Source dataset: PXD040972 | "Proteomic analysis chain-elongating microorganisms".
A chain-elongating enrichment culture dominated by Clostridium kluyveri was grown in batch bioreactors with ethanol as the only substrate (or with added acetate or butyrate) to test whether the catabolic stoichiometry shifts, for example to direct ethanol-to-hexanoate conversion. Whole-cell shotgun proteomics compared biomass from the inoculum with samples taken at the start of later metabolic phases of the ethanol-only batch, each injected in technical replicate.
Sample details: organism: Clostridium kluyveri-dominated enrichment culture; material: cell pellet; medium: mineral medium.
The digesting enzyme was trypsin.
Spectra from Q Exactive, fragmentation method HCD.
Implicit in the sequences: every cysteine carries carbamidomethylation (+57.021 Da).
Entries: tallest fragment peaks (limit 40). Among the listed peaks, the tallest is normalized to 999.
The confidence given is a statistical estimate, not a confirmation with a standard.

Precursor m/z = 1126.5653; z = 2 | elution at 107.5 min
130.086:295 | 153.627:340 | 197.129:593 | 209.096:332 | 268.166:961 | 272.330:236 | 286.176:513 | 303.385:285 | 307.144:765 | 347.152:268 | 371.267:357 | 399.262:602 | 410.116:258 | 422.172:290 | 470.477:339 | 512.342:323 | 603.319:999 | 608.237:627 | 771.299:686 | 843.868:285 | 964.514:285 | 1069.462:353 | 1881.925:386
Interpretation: LTAILTNLQNTAQVYADDCK (prob. 90%)
Chemical formula: C96H158N26O34S; Monoisotopic mass: 2251.1154 Da; Mass error: +0.3 ppm; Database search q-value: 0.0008; Observed mass: 2251.116 Da; Order taken from the database: L1-A3, T6-T11, A12-V14, A16-D17, C19-K20
Peak assignments: 130.086 = y1-17 | 197.129 = b2-18 | 268.166 = b3-18 | 286.176 = b3 | 307.144 = y2 | 371.267 = a4 | 399.262 = b4 | 422.172 = y3 | 512.342 = b5 | 608.237 = y5 | 771.299 = y6 | 1069.462 = y9